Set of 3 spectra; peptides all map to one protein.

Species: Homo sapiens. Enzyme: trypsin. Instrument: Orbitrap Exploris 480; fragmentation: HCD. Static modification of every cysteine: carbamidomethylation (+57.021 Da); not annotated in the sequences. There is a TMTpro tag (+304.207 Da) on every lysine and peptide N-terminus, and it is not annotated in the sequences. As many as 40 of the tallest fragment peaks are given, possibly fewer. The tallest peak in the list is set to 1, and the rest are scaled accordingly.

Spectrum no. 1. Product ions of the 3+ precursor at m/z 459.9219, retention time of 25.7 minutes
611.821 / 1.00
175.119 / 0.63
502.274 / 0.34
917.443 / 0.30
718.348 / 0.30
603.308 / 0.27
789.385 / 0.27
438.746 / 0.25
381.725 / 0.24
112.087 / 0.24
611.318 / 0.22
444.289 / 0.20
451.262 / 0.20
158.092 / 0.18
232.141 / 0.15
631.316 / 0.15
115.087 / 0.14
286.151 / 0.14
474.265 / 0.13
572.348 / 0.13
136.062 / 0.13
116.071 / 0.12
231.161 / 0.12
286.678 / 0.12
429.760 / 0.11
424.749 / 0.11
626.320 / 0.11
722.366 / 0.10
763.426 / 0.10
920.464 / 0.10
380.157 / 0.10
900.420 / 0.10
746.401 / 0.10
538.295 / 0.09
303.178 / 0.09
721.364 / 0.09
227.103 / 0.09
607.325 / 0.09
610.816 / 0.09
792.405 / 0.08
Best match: RQASEAQQR (99%)
Fragment assignments:
- imm(R-NH3), 112.087
- y1-NH3, 158.092
- y1, 175.119
- b1^2, 231.161
- y2-NH3, 286.151
- b2-NH3^2, 286.678
- y2, 303.178
- b5^2, 438.746
- b6^2, 474.265
- y4, 502.274
- b7^2, 538.295
- b2-NH3, 572.348
- y5, 631.316
- y6, 718.348
- y7, 789.385
- y8-NH3, 900.420
- y8, 917.443

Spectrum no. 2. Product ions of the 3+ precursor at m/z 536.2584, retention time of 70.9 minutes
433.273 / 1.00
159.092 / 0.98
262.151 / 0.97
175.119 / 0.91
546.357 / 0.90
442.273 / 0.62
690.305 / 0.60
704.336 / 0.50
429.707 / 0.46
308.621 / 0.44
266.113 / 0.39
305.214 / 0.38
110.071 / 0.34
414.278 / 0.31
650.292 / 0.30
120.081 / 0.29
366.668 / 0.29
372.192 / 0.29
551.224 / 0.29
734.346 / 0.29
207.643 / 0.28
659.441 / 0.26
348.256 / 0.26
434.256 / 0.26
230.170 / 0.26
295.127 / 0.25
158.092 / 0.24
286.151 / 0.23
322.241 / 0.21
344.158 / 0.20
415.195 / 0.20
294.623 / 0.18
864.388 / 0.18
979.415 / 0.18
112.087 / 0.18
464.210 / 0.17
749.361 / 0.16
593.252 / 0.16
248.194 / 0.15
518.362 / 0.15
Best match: HWDDVVCESR (99%)
Fragment assignments:
- imm(H), 110.071
- imm(R-NH3), 112.087
- y1-NH3, 158.092
- imm(W), 159.092
- y1, 175.119
- y2, 262.151
- tag ion, 305.214
- y6-NH3^2, 366.668
- b3^2, 372.192
- a1, 414.278
- b4^2, 429.707
- b1, 442.273
- y4, 551.224
- y5, 650.292
- y6, 749.361
- y7, 864.388
- y8, 979.415
Likely co-fragmented peptide: QLLEQPESDSR, charge 3, m/z 535.95; its peaks: y4 464.210, b2 546.357, y5 593.252, b3 659.441, y6 690.305

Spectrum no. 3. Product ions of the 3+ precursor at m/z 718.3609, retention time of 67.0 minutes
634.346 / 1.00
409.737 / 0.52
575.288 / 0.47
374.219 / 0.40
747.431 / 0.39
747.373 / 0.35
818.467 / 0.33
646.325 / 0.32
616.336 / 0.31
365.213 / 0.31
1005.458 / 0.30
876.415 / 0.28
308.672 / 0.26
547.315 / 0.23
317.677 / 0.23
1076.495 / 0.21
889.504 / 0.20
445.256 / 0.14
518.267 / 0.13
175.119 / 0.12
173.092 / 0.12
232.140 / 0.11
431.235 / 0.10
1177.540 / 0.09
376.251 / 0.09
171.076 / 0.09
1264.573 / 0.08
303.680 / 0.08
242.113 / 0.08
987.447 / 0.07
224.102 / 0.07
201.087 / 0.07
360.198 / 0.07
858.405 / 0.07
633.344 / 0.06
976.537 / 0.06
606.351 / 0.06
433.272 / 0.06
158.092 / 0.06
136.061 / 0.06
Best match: AGNSLAASTAEETAGSAQGR (99%)
Fragment assignments:
- y1-NH3, 158.092
- int(TA), 173.092
- y1, 175.119
- int(AE), 201.087
- y2, 232.140
- y3, 360.198
- b1, 376.251
- y4, 431.235
- b2, 433.272
- y5, 518.267
- b3, 547.315
- y6, 575.288
- a4, 606.351
- b4-H2O, 616.336
- b4, 634.346
- y7, 646.325
- y8, 747.373
- b5, 747.431
- b6, 818.467
- y9-H2O, 858.405
- y9, 876.415
- b7, 889.504
- b8, 976.537
- y10-H2O, 987.447
- y10, 1005.458
- y11, 1076.495
- y12, 1177.540
- y13, 1264.573

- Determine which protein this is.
  Laminin subunit beta-2 (LAMB2, P55268).